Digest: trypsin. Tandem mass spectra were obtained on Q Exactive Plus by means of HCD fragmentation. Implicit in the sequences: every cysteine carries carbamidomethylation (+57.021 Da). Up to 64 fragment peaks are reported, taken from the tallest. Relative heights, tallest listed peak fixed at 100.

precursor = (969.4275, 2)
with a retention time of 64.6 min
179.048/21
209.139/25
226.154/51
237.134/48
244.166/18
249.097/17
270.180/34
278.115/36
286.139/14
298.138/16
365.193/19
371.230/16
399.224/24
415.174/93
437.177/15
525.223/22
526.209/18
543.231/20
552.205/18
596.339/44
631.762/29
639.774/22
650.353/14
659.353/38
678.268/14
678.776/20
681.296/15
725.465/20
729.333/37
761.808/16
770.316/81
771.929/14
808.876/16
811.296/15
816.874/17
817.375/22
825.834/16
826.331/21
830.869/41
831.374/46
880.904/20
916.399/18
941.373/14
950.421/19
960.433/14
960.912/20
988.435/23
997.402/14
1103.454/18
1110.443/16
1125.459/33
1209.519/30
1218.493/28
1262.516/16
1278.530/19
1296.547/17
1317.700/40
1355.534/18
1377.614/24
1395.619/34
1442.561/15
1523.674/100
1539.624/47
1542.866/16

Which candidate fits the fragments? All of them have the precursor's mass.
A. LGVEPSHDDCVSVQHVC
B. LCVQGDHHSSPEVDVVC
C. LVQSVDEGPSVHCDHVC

It's A: LGVEPSHDDCVSVQHVC. How many b and y ions match? 22 for A, 4 for B and 6 for C.

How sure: near certain
Peak annotations:
y(1)	179.048
int HV-CO	209.139
int HV	237.134
b(3)	270.180
y(2)	278.115
int GVE	286.139
int VQH	365.193
a(4)	371.230
b(4)	399.224
y(3)	415.174
int PSHD	437.177
y(4)-H2O	525.223
y(4)-NH3	526.209
y(4)	543.231
int PSHDD	552.205
b(12)-H2O^2	639.774
y(11)^2	678.268
y(11)^2 isotope	678.776
y(6)	729.333
y(13)-NH3^2	761.808
y(13)^2	770.316
b(8)-H2O	817.375
y(14)-H2O^2	825.834
y(14)-NH3^2	826.331
b(15)^2	830.869
b(15)^2 isotope	831.374
b(9)	950.421
p-H2O^2	960.433
p-NH3^2	960.912
y(8)	988.435
y(9)	1103.454
b(10)	1110.443
b(11)	1209.519
y(10)	1218.493
b(12)-H2O	1278.530
b(12)	1296.547
y(11)	1355.534
b(13)-H2O	1377.614
b(13)	1395.619
y(12)	1442.561
b(14)	1523.674
y(13)	1539.624